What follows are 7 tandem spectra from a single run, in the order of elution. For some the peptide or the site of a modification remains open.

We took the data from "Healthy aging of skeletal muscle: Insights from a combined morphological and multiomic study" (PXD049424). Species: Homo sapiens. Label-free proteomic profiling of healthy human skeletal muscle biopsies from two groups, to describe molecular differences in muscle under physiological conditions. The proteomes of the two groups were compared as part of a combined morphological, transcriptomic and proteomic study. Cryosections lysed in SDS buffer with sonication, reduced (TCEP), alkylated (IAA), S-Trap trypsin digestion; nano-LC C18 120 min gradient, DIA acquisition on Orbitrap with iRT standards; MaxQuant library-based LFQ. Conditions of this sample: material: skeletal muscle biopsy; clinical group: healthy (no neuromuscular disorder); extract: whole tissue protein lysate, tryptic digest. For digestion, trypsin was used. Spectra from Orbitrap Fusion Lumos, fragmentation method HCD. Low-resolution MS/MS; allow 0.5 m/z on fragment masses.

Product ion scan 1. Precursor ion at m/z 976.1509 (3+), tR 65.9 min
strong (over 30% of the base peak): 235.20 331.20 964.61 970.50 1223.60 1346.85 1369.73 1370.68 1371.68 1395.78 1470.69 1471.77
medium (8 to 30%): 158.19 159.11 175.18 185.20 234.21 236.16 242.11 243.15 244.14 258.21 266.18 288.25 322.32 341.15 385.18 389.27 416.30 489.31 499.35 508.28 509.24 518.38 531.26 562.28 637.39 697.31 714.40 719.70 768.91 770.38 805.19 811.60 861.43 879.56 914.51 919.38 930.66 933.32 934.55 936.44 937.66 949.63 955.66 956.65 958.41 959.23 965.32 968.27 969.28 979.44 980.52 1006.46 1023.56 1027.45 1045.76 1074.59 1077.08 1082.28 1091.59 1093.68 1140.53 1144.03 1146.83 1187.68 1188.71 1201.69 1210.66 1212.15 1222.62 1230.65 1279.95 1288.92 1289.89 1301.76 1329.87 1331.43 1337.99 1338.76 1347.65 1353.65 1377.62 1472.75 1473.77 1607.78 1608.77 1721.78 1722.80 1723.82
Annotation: 159.11 -> Imm-W; 175.18 -> y1; 235.20 -> b2; 322.32 -> y2; 331.20 -> b3-18; 489.31 -> b5-18; 508.28 -> y3; 637.39 -> y4; 805.19 -> y12^2; 861.43 -> y6-18; 879.56 -> y6; 970.50 -> precursor-18^3; 980.52 -> y7; 1074.59 -> b10-17; 1082.28 -> y17^2; 1091.59 -> b10; 1146.83 -> y18^2; 1187.68 -> b11-17; 1188.71 -> b11-17+i; 1223.60 -> y9; 1289.89 -> y21^2; 1346.85 -> y22^2; 1353.65 -> y10-17; 1370.68 -> y10; 1371.68 -> y10+i; 1471.77 -> y11; 1472.75 -> y11+i; 1608.77 -> y12; 1722.80 -> y13; 1723.82 -> y13+i
Ranking:
* HPNGTQETILLNHTFNETQ[Deamidated]IEWFR | uncertain
* HPNGTQETILLNHTFNETQIEWFR as its M+1 isotope | outside chance
* HPNGTQETILLNHTFN[Deamidated]ETQIEWFR | outside chance
Protein match: Aconitate hydratase, mitochondrial (ACO2, Q99798); Species: Homo sapiens; Precursor neutral mass: 2925.431 Da

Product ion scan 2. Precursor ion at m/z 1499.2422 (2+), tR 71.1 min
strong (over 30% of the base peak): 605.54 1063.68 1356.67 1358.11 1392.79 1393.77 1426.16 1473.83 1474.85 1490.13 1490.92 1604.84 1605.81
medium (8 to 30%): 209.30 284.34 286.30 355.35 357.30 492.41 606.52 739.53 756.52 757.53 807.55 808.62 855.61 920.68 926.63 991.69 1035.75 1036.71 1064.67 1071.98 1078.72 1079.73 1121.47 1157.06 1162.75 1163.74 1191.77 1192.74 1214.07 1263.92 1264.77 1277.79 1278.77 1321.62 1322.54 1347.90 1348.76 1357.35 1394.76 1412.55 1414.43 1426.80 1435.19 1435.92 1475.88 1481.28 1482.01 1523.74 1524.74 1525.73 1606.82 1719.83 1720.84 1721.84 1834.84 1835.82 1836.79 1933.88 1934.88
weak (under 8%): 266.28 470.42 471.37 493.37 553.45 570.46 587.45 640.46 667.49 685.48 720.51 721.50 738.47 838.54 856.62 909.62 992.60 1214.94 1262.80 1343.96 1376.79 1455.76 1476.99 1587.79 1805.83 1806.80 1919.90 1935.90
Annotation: 266.28 -> y2-18; 284.34 -> y2; 286.30 -> b3; 355.35 -> y3; 357.30 -> b4; 470.42 -> b5; 492.41 -> y4; 493.37 -> y4+i; 553.45 -> b6-18; 587.45 -> y5-18; 605.54 -> y5; 606.52 -> y5+i; 667.49 -> b7-18; 685.48 -> b7; 720.51 -> y6; 738.47 -> b8-18; 739.53 -> b8-17; 756.52 -> b8; 757.53 -> b8+i; 807.55 -> y7; 808.62 -> y7+i; 838.54 -> b9-17; 855.61 -> b9; 856.62 -> b9+i; 909.62 -> b10-17; 920.68 -> y8; 926.63 -> b10; 991.69 -> y9; 992.60 -> y9+i; 1035.75 -> a11; 1036.71 -> y19^2; 1063.68 -> b11; 1064.67 -> b11+i; 1078.72 -> y10; 1079.73 -> y10+i; 1162.75 -> b12; 1163.74 -> b12+i; 1191.77 -> y11; 1192.74 -> y11+i; 1262.80 -> y12; 1264.77 -> y24^2; 1277.79 -> b13; 1278.77 -> b13+i; 1347.90 -> y26-18^2; 1356.67 -> y26^2; 1358.11 -> b27^2; 1392.79 -> b14; 1393.77 -> b14+i; 1414.43 -> y27^2; 1426.16 -> b28^2; 1474.85 -> y14; 1475.88 -> y14+i; 1490.13 -> precursor-18^2; 1523.74 -> b15; 1524.74 -> b15+i; 1587.79 -> y15-18; 1605.81 -> y15; 1606.82 -> y15+i; 1720.84 -> y16; 1721.84 -> y16+i; 1919.90 -> b19
Ranking:
* VADALTNAVAHVDDMPN[Deamidated]ALSALSDLHAHK | outside chance
Precursor neutral mass: 2996.470 Da

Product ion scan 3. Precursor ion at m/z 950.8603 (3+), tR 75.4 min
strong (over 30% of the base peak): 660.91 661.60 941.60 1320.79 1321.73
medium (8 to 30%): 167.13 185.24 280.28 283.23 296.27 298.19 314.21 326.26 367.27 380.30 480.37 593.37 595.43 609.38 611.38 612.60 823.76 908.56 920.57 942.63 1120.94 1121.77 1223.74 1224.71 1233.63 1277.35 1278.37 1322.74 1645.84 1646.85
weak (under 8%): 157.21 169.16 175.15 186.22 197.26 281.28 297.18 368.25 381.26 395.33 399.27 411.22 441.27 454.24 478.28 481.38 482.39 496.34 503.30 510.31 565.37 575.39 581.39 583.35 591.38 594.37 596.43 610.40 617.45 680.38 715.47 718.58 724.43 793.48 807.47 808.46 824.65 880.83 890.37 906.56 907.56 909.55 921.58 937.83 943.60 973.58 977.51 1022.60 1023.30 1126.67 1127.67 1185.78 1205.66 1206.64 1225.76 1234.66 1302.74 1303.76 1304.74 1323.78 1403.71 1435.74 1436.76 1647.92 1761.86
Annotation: 167.13 -> b2-18; 175.15 -> y1; 185.24 -> b2; 280.28 -> b3-18; 298.19 -> b3; 367.27 -> a4; 395.33 -> b4; 482.39 -> b5; 503.30 -> y4; 583.35 -> a6; 593.37 -> b6-18; 594.37 -> b6-18+i; 611.38 -> b6; 612.60 -> y11^2; 660.91 -> y12^2; 680.38 -> a7; 715.47 -> y6; 718.58 -> y13^2; 807.47 -> b8; 823.76 -> y15^2; 906.56 -> b9; 941.60 -> y8; 942.63 -> y8+i; 977.51 -> b10; 1022.60 -> y19^2; 1120.94 -> y21^2; 1126.67 -> y10; 1127.67 -> y10+i; 1205.66 -> b12; 1206.64 -> b12+i; 1223.74 -> y11; 1224.71 -> y11+i; 1277.35 -> y24^2; 1303.76 -> y12-17; 1304.74 -> y12-17+i; 1320.79 -> y12; 1321.73 -> y12+i; 1435.74 -> y13; 1436.76 -> y13+i; 1645.84 -> y15; 1646.85 -> y15+i
Ranking:
* PSLPSEPVVALDPIDPPGKPEVINITR | secure
Precursor error: +1.8 ppm; Intensity explained: 58%; Bonds covered: 17 of 26; Protein match: Titin (TTN, Q8WZ42); Species: Homo sapiens; Precursor neutral mass: 2849.559 Da

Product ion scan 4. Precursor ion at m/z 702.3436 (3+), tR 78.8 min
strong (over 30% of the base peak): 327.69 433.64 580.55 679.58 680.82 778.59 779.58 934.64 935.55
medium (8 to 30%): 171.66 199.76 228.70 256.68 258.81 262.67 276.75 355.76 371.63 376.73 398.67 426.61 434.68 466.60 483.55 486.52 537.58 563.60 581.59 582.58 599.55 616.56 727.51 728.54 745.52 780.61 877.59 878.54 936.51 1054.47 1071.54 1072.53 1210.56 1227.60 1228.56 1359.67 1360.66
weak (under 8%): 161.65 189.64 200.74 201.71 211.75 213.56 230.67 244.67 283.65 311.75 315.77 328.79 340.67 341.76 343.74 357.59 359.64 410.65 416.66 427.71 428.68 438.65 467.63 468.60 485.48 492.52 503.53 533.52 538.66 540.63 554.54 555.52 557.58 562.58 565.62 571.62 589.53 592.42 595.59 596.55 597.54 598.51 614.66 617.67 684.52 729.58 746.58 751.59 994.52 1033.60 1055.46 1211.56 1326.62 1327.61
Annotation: 433.64 -> y4; 434.68 -> y4+i; 503.53 -> b5; 580.55 -> y5; 581.59 -> y5+i; 598.51 -> b6-18; 599.55 -> b6-17; 616.56 -> b6; 617.67 -> b6+i; 679.58 -> y6; 727.51 -> b7-18; 728.54 -> b7-17; 729.58 -> b7-17+i; 745.52 -> b7 or y14^2; 778.59 -> y7; 779.58 -> y7+i; 877.59 -> y8; 878.54 -> y8+i; 934.64 -> y9; 935.55 -> y9+i; 1033.60 -> y10
Ranking:
* GMSLNLEPDN[Deamidated]VGVVVFGNDK | probable
Precursor error: -2.7 ppm; Intensity explained: 48%; Bonds covered: 9 of 19; Protein match: ATP synthase F(1) complex subunit alpha, mitochondrial (ATP5F1A, P25705); Species: Homo sapiens; Precursor neutral mass: 2104.009 Da

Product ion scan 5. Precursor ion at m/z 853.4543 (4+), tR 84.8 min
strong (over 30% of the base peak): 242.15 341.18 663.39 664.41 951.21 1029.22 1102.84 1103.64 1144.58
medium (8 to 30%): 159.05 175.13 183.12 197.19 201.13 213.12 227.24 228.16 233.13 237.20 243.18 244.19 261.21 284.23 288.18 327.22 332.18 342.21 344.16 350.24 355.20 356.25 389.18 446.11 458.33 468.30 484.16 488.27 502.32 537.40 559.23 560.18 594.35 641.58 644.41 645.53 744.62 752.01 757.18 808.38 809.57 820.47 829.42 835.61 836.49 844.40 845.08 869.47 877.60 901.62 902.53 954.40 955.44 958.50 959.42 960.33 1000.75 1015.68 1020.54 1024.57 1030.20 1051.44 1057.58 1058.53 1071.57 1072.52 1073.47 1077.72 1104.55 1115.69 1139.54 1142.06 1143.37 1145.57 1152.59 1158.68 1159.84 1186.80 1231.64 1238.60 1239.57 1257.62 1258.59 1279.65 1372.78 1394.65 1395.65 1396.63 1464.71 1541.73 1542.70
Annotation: 159.05 -> Imm-W; 175.13 -> y1; 237.20 -> b2; 288.18 -> y2; 332.18 -> b3-18; 350.24 -> b3; 458.33 -> y4; 502.32 -> b5-18; 644.41 -> y5; 820.47 -> b14^2; 829.42 -> y7; 877.60 -> b8 or y16-18^2; 951.21 -> y17-18^2; 958.50 -> y8; 1020.54 -> b18^2; 1024.57 -> b9 or y18^2; 1057.58 -> y9; 1058.53 -> y9+i; 1077.72 -> b19^2; 1144.58 -> y10; 1145.57 -> y10+i; 1152.59 -> b10; 1231.64 -> b11-18; 1257.62 -> y11
Ranking:
* HVILGTQQFKPNEFASQ[Deamidated]INLSVENAWGILR | outside chance
* HVILGTQQFKPNEFASQIN[Deamidated]LSVENAWGILR | outside chance
* HVILGTQQFKPN[Deamidated]EFASQINLSVENAWGILR | outside chance
* HVILGTQQFKPNEFASQINLSVENAWGILR as its M+1 isotope | outside chance
Protein match: Eukaryotic translation initiation factor 3 subunit D (EIF3D, O15371); Species: Homo sapiens; Precursor neutral mass: 3409.788 Da

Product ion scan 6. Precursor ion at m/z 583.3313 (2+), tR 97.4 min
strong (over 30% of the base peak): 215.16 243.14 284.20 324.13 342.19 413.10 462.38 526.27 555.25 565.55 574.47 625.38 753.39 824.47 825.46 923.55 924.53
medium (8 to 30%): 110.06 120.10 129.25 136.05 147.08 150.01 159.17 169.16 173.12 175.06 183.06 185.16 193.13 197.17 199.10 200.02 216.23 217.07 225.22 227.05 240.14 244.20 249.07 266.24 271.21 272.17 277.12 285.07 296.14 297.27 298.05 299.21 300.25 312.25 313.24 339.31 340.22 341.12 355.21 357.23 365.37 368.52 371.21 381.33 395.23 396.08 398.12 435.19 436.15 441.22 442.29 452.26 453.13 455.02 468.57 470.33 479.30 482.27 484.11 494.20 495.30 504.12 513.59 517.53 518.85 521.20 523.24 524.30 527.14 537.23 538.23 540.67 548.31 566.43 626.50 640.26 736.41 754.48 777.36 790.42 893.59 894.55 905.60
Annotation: 110.06 -> Imm-H; 147.08 -> y1; 215.16 -> a2; 243.14 -> b2; 284.20 -> y2; 324.13 -> b3-18; 342.19 -> b3; 395.23 -> b4-18 or y3-18; 413.10 -> y3 or b4; 462.38 -> y8^2; 523.24 -> b5-18; 526.27 -> y4; 527.14 -> y4+i; 574.47 -> precursor-18^2; 625.38 -> y5; 640.26 -> b6; 736.41 -> b7-17 or y6-17; 753.39 -> y6; 754.48 -> y6+i; 824.47 -> y7; 825.46 -> y7+i; 923.55 -> y8; 924.53 -> y8+i
Ranking:
* ELVAQVLEHK | secure
Precursor error: -1.9 ppm; Intensity explained: 45%; Bonds covered: 7 of 9; Protein match: Calsequestrin-2 (CASQ2, O14958); Species: Homo sapiens; Precursor neutral mass: 1164.648 Da

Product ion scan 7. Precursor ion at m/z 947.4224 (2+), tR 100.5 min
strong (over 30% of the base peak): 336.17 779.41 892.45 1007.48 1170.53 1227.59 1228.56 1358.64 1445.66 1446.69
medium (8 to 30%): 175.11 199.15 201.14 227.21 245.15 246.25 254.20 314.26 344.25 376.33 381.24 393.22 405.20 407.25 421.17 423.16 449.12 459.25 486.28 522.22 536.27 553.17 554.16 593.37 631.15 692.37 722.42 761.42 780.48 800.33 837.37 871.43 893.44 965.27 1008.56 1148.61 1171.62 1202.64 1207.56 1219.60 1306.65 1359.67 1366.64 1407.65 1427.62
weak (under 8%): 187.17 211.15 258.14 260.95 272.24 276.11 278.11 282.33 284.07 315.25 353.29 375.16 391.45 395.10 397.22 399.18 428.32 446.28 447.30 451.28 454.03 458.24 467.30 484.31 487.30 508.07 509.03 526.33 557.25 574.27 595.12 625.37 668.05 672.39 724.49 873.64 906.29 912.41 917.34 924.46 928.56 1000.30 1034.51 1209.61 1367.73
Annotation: 175.11 -> y1; 336.17 -> b3; 375.16 -> y3-18; 393.22 -> y3; 421.17 -> a4; 449.12 -> b4; 522.22 -> y4; 536.27 -> b5; 593.37 -> y5; 722.42 -> y6; 761.42 -> y7-18; 779.41 -> y7; 780.48 -> y7+i; 892.45 -> y8; 893.44 -> y8+i; 1007.48 -> y9; 1008.56 -> y9+i; 1170.53 -> y10; 1171.62 -> y10+i; 1209.61 -> y11-18; 1227.59 -> y11; 1228.56 -> y11+i; 1358.64 -> y12; 1359.67 -> y12+i; 1427.62 -> y13-18; 1445.66 -> y13; 1446.69 -> y13+i
Ranking:
* AC[Trioxidation]LISMGYDLGEAEFAR | probable
Precursor error: +0.9 ppm; Intensity explained: 57%; Bonds covered: 13 of 16; Protein match: Alpha-actinin-2 (ACTN2, P35609); Species: Homo sapiens; Precursor neutral mass: 1892.830 Da